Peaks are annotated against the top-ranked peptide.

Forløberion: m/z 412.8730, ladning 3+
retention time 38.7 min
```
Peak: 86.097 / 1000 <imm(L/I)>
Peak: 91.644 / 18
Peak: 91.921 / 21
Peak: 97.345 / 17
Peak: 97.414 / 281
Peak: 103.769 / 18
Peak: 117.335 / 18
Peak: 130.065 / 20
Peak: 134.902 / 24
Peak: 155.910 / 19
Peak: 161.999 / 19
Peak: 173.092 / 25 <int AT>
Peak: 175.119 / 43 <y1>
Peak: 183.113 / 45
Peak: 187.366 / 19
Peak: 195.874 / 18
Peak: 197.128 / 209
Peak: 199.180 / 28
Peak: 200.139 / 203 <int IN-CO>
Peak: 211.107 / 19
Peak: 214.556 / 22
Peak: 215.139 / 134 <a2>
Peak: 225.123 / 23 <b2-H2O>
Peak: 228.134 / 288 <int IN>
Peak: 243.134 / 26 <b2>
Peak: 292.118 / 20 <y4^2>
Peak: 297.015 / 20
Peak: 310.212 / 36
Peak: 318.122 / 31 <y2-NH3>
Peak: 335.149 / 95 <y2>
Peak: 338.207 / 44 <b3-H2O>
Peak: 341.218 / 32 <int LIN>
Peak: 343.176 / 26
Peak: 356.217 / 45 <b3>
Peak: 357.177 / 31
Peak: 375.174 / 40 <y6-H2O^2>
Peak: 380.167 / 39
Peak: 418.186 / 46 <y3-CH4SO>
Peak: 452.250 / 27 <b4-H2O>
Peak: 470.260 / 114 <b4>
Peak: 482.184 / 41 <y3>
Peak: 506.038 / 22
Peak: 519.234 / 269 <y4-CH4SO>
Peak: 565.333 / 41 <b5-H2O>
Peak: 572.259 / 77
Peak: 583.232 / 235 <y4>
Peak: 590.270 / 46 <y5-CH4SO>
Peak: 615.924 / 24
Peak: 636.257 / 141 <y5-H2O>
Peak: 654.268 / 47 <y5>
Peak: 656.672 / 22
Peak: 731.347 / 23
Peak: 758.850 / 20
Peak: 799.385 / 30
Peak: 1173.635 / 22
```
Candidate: ELINLATM[Oxidation]C[Carbamidomethyl]R
ID confidence: high
Formula: C50H89N15O17S2
Theoretical neutral mass: 1235.6002 Da
Error: -2.5 ppm
Intensity explained: 72%
Bonds covered: 8 of 9
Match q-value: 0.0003
Residues whose order the peaks leave open: E1-L2

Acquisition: The specimen is from Glycine max. Experimental condition: material: seed (soy ingredient); extract: Tris-HCl urea DTT PVPP buffer, tryptic digest. The digestion used trypsin. The spectra come from Q Exactive, and fragmentation was by HCD.